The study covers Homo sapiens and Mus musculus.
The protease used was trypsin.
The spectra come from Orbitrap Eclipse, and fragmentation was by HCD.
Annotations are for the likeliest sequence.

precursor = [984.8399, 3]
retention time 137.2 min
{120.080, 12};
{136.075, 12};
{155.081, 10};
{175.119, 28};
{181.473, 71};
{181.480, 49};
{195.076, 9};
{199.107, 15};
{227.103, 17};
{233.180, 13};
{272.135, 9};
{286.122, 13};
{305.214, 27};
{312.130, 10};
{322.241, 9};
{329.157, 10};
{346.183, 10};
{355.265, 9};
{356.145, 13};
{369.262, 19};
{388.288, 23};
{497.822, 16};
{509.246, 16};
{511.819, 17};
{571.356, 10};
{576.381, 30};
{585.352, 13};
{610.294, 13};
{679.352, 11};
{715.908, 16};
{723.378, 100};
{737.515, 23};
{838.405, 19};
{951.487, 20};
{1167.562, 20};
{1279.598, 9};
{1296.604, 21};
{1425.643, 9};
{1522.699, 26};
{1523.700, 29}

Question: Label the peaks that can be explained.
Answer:
175.119	y1 +R
346.183	y3 +GN
509.246	y4 +Y
610.294	y5 +T
723.378	y6 +L
838.405	y7 +D
951.487	y8 +L
1167.562	y10 +SE
1296.604	y11 +E
1425.643	y12 +E
1522.699	y13 +P
737.515	b1 +[+304.2071]-K[+304.2071]
369.262	b1²⁺
511.819	b4²⁺ +PGM
585.352	b5²⁺ +F
715.908	b7²⁺ +FN
272.135	y2-NH3
329.157	y3-NH3
155.081	int PG
199.107	int PE-CO
227.103	int PE
286.122	int PGM
356.145	int PEE
120.080	imm(F)
136.075	imm(Y)
305.214	tag ion
1523.700	y13 M+1

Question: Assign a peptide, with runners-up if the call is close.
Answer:
#1 [+304.2071]-K[+304.2071]PGMFFNPEESELDLTYGNR, probability 99%

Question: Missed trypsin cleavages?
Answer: None present.

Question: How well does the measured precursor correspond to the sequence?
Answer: The calculated value is m/z 984.8401, and the resulting error is -0.2 ppm.